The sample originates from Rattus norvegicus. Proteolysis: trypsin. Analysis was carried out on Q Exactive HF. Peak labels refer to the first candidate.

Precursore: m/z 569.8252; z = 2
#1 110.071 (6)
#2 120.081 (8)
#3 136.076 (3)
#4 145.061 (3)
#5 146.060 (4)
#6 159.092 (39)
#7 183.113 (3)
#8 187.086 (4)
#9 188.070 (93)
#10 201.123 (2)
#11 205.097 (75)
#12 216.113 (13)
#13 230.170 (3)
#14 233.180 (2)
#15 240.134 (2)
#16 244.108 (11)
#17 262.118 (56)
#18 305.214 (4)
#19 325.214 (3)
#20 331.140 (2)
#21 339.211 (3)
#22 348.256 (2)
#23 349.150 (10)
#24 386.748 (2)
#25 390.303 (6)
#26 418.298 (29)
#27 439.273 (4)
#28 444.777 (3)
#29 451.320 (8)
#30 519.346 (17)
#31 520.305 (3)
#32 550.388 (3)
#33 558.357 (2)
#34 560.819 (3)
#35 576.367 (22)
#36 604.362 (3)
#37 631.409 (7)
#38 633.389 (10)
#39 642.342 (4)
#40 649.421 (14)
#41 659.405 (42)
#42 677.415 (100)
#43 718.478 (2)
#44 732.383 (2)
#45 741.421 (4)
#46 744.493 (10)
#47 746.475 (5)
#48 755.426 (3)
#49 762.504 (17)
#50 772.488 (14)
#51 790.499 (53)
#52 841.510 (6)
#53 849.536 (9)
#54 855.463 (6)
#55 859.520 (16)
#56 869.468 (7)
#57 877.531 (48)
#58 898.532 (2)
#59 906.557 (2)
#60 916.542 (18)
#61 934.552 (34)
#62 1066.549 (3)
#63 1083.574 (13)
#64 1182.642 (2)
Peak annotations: internal SG at 145.061, imm W at 159.092, internal LS-H2O at 183.113, y1-H2O at 187.086, internal LS at 201.123, y1 at 205.097, y2-H2O at 244.108, y2 at 262.118, tag ion at 305.214, y3-H2O at 331.140, y3 at 349.150, a1 at 390.303, b1 at 418.298, b2 at 519.346, b3-H2O at 558.357, prec-H2O++ at 560.819, b3 at 576.367, a4 at 649.421, b4-H2O at 659.405, b4 at 677.415, a5 at 762.504, b5-H2O at 772.488, b5 at 790.499, a6 at 849.536, b6-H2O at 859.520, b6 at 877.531, a7 at 906.557, b7-H2O at 916.542, b7 at 934.552
Candidates, best first: {"[TMTpro]-LTGTLSGW": "high"}
Modifications: a TMTpro tag on the N-terminus | Chemical formula: C46[13C]7H84N10[15N]2O15 | Explained intensity: 72% | Backbone bonds with an ion: 7 of 7 | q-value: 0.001 | Source protein: Aconitate hydratase, mitochondrial (Aco2, Q9ER34) | Measured neutral mass: 1137.636 Da